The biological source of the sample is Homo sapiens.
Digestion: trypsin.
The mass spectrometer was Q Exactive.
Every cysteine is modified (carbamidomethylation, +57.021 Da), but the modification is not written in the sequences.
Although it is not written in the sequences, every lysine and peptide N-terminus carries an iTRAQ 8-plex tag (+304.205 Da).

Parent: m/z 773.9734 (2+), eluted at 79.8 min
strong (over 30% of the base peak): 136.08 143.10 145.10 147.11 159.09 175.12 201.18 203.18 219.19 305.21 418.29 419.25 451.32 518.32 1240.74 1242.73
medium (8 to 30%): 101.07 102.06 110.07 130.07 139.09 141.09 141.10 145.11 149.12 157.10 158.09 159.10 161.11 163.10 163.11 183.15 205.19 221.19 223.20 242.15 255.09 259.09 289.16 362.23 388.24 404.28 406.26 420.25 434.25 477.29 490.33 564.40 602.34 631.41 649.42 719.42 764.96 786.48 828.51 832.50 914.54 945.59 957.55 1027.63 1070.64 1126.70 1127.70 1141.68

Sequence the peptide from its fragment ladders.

The precursor, m/z 773.9734 with charge state 2+, has neutral mass 1545.932 Da.

y ions in order from the C-terminus, measured from water plus a proton (19.018):
y1 175.12: +156.10 = R
y 602.34: +427.22 = a gap of unknown composition
y 828.51: +226.17 = a mass that would fit L/I + L/I
y 957.55: +129.04 = E
y 1070.64: +113.09 = L/I
y 1141.68: +71.04 = A
From the end of the y ladder to the whole peptide (MH+): 405.26 = T with the terminal +304.21

From a start of one proton (1.007), the b ions read from the N-terminal end:
b1 406.26: +405.25 = T with the terminal +304.21
b2 477.29: +71.03 = A
b4 719.42: +242.13 = a gap (could be E + L/I, in either order)
b5 832.50: +113.08 = L/I
b6 945.59: +113.09 = L/I

Partial sequence: TALELL<427.22>R. Leu and Ile weigh the same, so both are written L.

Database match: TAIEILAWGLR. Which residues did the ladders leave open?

- AWGL: calculated 427.222, observed 427.22
Total: 1545.919 Da calculated, 1545.932 Da from the precursor.

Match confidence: strong, 90%
Explained peaks: [(175.12, "y1+ +R"), (602.34, "y5+"), (828.51, "y7+ +IL"), (957.55, "y8+ +E"), (1070.64, "y9+ +I"), (1141.68, "y10+ +A"), (406.26, "b1+ +T"), (477.29, "b2+ +A"), (719.42, "b4+ +IE"), (832.50, "b5+ +I"), (945.59, "b6+ +L"), (158.09, "y1-NH3+"), (764.96, "precursor-H2O++"), (102.06, "E immonium"), (159.09, "W immonium"), (305.21, "whole tag")]